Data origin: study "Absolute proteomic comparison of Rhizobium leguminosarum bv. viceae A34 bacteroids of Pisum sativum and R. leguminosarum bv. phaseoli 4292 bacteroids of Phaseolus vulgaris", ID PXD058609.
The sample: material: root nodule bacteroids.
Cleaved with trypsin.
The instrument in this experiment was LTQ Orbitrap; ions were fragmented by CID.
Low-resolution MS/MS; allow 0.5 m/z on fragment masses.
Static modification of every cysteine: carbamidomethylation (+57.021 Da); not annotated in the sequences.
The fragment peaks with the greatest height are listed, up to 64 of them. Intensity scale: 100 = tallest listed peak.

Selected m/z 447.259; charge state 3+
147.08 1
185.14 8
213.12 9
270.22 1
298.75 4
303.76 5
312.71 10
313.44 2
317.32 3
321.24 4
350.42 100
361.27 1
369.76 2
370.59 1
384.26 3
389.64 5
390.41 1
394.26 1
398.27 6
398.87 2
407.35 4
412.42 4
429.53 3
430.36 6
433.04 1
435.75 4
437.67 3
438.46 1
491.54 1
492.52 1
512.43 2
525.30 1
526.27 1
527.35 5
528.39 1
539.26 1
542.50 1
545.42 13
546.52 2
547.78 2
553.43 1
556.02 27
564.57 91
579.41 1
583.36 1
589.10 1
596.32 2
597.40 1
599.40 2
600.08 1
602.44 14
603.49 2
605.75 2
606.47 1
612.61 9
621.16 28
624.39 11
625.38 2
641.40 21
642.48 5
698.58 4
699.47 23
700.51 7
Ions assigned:
- 317.32: y3 +AVK
- 430.36: y4 +I
- 545.42: y5 +D
- 602.44: y6 +G
- 699.47: y7 +P
- 350.42: y7(2+)
- 407.35: y8(2+) +N
- 564.57: y11(2+) +KGE
- 621.16: y12(2+) +L
- 213.12: b2 +VL
- 641.40: b6
- 321.24: b6(2+)
- 512.43: b10(2+)
- 412.42: y4-18
- 624.39: b6-17
- 185.14: a2
- 546.52: y5 isotope
- 603.49: y6 isotope
- 625.38: b6-17 isotope
- 642.48: b6 isotope
- 700.51: y7 isotope
Peptide candidates:
  VLKGENPGDIAVK - 99%
Modifications: none
Chemical formula: C59H102N16O19
Calculated mass: 1338.7507 Da
Share of listed intensity explained: 74%
Backbone bonds with an ion: 8 of 12
Observed mass: 1338.755 Da